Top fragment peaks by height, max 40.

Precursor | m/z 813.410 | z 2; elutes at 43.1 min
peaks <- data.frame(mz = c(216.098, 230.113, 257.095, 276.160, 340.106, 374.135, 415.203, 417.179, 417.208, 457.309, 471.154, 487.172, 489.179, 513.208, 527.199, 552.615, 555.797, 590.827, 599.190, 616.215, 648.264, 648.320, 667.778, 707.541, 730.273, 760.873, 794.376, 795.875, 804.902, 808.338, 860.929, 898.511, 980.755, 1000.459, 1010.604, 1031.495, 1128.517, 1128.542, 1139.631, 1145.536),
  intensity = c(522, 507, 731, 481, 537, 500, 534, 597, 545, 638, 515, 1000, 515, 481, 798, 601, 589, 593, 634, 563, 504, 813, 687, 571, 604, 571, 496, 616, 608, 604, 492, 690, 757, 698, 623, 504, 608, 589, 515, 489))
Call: no peptide assigned
Observed mass: 1624.805 Da

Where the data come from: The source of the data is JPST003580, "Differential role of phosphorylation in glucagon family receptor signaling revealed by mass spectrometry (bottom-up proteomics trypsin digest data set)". The analysed material came from Homo sapiens. The digestion used trypsin.